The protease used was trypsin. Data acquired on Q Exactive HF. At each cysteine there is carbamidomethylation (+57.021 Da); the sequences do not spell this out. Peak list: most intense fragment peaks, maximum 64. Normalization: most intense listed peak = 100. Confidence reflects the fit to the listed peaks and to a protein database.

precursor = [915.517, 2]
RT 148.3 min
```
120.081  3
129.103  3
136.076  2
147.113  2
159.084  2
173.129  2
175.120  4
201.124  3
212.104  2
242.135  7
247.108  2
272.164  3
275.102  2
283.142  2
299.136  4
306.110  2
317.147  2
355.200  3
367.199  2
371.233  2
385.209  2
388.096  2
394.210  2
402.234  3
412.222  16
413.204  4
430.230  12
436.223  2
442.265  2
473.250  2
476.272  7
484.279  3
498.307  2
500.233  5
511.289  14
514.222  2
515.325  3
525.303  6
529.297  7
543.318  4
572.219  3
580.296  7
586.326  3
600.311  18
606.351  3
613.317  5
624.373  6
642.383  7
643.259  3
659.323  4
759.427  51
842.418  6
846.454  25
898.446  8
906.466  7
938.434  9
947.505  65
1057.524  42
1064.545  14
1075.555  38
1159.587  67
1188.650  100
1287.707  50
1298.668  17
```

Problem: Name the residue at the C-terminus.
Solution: K = lysine.

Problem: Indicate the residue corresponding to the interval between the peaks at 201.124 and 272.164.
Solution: The separation is 71.040, consistent with alanine (A) at residue mass 71.037.

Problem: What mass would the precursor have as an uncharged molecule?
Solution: It comes to 1829.019 Da, via (m/z − 1.00728) × 2.

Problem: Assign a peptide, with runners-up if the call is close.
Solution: ISATGLVLQTSPSVELSK (0.99)

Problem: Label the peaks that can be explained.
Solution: 147.113 [y1 +K] | 476.272 [y4 +ELS] | 759.427 [y7 +PSV] | 846.454 [y8 +S] | 947.505 [y9 +T] | 1075.555 [y10 +Q] | 1188.650 [y11 +L] | 1287.707 [y12 +V] | 201.124 [b2 +IS] | 272.164 [b3 +A] | 430.230 [b5 +TG] | 543.318 [b6 +L] | 642.383 [b7 +V] | 129.103 [y1-18] | 355.200 [b4-18] | 412.222 [b5-18] | 525.303 [b6-18] | 624.373 [b7-18] | 173.129 [a2] | 402.234 [a5] | 299.136 [internal-QTS-18] | 317.147 [internal-QTS] | 413.204 [internal-PSVE] | 442.265 [internal-VLQT] | 613.317 [internal-PSVELS]

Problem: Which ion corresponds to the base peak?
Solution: Ion: y11. m/z: 1188.650. Corresponds to the last 11 residues (LQTSPSVELSK), charge 1+.

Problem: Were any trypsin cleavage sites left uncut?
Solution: None.

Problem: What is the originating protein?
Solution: AARP2CN (NUC121) domain-containing protein (BN1205_098870, B6K969, Toxoplasma gondii), residues 982 to 999.